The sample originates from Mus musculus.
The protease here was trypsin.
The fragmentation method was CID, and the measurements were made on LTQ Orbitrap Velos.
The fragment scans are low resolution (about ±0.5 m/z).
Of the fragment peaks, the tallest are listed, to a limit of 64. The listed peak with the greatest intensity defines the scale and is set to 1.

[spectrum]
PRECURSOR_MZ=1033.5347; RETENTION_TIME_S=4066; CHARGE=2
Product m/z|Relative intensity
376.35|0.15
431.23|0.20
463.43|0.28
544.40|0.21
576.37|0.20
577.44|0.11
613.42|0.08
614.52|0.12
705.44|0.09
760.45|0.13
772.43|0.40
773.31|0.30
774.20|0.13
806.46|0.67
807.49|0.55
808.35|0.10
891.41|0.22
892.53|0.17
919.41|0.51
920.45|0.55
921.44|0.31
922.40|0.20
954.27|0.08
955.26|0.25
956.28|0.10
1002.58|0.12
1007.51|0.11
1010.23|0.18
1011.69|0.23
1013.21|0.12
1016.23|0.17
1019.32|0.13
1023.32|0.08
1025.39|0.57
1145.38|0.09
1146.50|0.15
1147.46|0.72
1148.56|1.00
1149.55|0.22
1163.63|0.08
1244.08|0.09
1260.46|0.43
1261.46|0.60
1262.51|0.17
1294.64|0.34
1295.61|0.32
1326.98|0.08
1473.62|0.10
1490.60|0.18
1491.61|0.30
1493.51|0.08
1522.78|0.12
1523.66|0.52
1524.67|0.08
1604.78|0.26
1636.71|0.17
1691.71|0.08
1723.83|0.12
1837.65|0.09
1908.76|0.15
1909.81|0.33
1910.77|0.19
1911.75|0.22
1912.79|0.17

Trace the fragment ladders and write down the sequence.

The precursor sits at m/z 1033.5347 with charge 2+, so the neutral mass is 2065.055 Da.

The y series goes from the C-terminus, and its starting value is water plus a proton (19.018):
y1 376.35: +357.33 = K(+229.16)
y2 463.43: +87.08 = S
y3 576.37: +112.94 = L/I
y4 705.44: +129.07 = E
y5 806.46: +101.02 = T
y6 921.44: +114.98 = D
y8 1147.46: +226.02 = a gap that may be E + P, or L/I + L/I (this step gives no order)
y9 1294.64: +147.18 = F
y10 1522.78: +228.14 = C(+125.05)
MH+ minus the last y ion: 543.28 = a gap that may be Q + W, after taking off the terminal +229.16 (this step gives no order)

b ladder (N-terminus first), start = proton (1.007):
b2 431.23: +430.22 = a gap that may be N + S, after taking off the terminal +229.16 (this step gives no order)
b3 544.40: +113.17 = L/I
b4 772.43: +228.03 = C(+125.05)
b5 919.41: +146.98 = F
b6 1016.23: +96.82 = P
b7 1145.38: +129.15 = E
b8 1260.46: +115.08 = D
b10 1490.60: +230.14 = a gap that may be D + D, or E + T, or M + V (this step gives no order)
From the final b ion to the whole peptide (MH+ minus water): 557.45 = an unread stretch

So far the sequence reads <gap 430.22>LC[+125.0477]FPEDTELSK[+229.1629], with masses in place of the unread parts. L stands for leucine or isoleucine, which have the same mass.

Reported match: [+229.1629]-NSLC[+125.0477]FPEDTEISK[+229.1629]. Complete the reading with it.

Gap 430.22 -> [+229.1629]-NS (430.238)
Calculated mass 2065.044 Da; observed 2065.055 Da.

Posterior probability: 99%
Fragment ions: 376.35 [y(1)] | 431.23 [b(2)] | 463.43 [y(2)] | 544.40 [b(3)] | 576.37 [y(3)] | 705.44 [y(4)] | 772.43 [b(4)] | 806.46 [y(5)] | 891.41 [a(5)] | 919.41 [b(5)] | 921.44 [y(6)] | 922.40 [y(6) 13C] | 1016.23 [b(6)] | 1025.39 [p-17^2] | 1145.38 [b(7)] | 1147.46 [y(8)] | 1260.46 [b(8)] | 1294.64 [y(9)] | 1295.61 [y(9) 13C] | 1473.62 [b(10)-17] | 1490.60 [b(10)] | 1522.78 [y(10)]